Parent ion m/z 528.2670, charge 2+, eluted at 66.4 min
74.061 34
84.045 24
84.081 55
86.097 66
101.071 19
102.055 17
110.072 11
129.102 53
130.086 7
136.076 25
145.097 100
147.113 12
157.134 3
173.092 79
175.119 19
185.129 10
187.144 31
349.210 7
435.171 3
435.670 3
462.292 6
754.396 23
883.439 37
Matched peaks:
y1	147.11
y3	349.21
y4	462.29
y6	754.40
y7	883.44
b2	173.09
y1-H2O	129.10
y1-NH3	130.09
a1	74.06
a2	145.10
E-H2O immonium	84.05
K-NH3 immonium	84.08
L/I immonium	86.10
E immonium	102.06
Y immonium	136.08
Assignment: TAEYELTTK
Match confidence: 99%
Alternative assignments: none
Elemental formula: C46H74N10O18; Calculated mass: 1054.5183 Da; Precursor mass error: +1.1 ppm; Bond coverage: 5 of 8; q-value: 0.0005; Protein match: LPS-assembly lipoprotein LptE (lptE, Q88DN0); Order not shown by the fragments: T1-A2, Y4-E5

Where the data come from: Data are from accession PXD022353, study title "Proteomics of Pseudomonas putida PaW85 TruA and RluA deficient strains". The sample derives from Pseudomonas putida KT2440. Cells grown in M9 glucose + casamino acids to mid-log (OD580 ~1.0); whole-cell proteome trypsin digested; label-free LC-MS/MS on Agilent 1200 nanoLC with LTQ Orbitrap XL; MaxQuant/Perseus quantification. Experimental condition: strain: PaW85 (KT2440 isogenic); material: whole cells; genotype: wild type; medium: M9 glucose + casamino acids; time: mid-log phase. Proteolytic enzyme: trypsin. Tandem mass spectra were obtained on LTQ Orbitrap XL.